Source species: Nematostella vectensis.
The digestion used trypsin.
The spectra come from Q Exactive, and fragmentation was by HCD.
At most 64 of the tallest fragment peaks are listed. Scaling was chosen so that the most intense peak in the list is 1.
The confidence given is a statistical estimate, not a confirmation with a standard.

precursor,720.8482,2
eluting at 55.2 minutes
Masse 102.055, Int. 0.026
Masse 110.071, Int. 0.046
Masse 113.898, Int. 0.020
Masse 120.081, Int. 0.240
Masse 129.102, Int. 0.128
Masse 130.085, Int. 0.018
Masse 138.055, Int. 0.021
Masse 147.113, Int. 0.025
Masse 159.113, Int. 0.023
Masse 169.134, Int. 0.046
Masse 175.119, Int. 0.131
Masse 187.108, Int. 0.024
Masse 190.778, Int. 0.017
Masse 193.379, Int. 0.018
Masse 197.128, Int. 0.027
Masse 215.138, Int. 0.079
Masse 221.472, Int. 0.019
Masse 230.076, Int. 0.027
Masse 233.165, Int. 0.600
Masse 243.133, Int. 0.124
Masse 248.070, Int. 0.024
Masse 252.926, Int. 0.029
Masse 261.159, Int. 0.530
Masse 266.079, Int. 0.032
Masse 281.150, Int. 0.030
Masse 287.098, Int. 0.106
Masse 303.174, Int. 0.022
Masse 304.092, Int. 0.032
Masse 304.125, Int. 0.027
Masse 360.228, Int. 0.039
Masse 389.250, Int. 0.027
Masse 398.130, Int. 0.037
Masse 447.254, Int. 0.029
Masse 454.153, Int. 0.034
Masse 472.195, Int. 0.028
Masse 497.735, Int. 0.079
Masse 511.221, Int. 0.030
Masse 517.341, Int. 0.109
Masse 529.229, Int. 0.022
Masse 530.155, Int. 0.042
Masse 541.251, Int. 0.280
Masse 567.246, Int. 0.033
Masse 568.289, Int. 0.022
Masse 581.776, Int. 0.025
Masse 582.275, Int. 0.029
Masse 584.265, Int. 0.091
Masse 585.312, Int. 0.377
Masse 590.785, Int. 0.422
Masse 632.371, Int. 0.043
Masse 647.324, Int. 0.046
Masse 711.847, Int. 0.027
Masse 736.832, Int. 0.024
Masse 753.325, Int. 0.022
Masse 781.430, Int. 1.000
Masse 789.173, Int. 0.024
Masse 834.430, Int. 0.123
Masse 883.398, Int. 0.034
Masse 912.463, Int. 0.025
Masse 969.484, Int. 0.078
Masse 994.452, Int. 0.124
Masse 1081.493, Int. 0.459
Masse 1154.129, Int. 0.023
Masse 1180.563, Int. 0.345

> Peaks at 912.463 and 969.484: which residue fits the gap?
For a gap of 57.021, the match is glycine (G), with residue mass 57.021.

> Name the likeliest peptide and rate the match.
1) LENDGMPVPANQR, 0.99

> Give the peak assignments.
immonium E 102.06
internal PV-28 169.13
y1 175.12
internal PV 197.13
a2 215.14
internal ND 230.08
b2 243.13
internal NDG 287.10
y2 303.17
internal DGM 304.09
b4 472.20
b5-18 511.22
b5 529.23
y5-17 568.29
y5 585.31
y11-18^2 590.79
precursor-18^2 711.85
y7 781.43
y8 912.46
y9 969.48
y11-18 1180.56